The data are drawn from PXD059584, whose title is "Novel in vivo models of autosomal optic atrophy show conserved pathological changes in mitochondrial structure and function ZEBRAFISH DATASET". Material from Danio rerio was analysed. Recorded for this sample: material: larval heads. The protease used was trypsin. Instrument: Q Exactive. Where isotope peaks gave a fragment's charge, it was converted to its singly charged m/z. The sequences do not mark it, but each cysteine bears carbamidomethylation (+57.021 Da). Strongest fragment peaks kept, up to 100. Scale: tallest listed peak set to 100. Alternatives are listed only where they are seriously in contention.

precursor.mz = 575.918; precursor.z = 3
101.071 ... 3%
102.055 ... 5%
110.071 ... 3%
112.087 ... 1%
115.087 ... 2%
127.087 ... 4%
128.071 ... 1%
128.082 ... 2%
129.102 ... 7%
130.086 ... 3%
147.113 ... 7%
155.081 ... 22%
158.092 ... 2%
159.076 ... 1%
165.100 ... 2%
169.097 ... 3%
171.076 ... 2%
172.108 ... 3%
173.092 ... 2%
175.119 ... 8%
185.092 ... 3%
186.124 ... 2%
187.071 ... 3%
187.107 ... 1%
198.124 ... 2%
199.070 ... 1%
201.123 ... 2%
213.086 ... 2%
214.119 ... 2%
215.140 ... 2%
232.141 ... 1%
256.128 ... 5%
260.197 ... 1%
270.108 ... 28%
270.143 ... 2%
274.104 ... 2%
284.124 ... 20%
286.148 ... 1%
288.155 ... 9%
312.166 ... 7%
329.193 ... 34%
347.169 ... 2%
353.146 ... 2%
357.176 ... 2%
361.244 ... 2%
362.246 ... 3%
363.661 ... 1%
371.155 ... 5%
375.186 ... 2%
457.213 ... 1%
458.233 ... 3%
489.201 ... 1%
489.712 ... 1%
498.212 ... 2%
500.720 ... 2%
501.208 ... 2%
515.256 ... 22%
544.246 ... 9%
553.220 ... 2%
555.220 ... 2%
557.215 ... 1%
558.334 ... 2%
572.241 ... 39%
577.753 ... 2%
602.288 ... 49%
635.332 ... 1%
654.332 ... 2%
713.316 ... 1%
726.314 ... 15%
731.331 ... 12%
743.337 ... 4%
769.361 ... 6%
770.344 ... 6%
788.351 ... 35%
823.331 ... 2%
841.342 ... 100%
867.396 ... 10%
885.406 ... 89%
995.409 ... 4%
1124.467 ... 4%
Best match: DGRDGAPGDPGESGEPGR [near certain]
Mods: none
Chemical formula: C67H104N24O30
Intensity explained: 86%
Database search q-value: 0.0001
Measured neutral mass: 1724.732 Da
Order not shown by the fragments: D1-G5, P7-G8
Peak annotations:
175.12 → y1
232.14 → y2
329.19 → y3
165.10 → y3(2+)
458.23 → y4
515.26 → y5
602.29 → y6
731.33 → y7
788.35 → y8
885.41 → y9
500.72 → y10(2+)
577.75 → y12(2+)
501.21 → b5
572.24 → b6
726.31 → b8
363.66 → b8(2+)
841.34 → b9
995.41 → b11
498.21 → b11(2+)
1124.47 → b12
158.09 → y1-NH3
312.17 → y3-NH3
713.32 → y7-H2O
770.34 → y8-H2O
867.40 → y9-H2O
555.22 → b6-NH3
823.33 → b9-H2O
489.20 → b11-H2O(2+)
544.25 → a6
127.09 → internal-PG-CO
155.08 → internal-PG
159.08 → internal-GE-CO
169.10 → internal-AP
185.09 → internal-DP-CO
187.07 → internal-GE
213.09 → internal-DP
270.11 → internal-PGD
274.10 → internal-GES
284.12 → internal-PGE
371.16 → internal-PGES
102.06 → Imm-E
112.09 → Imm-R-NH3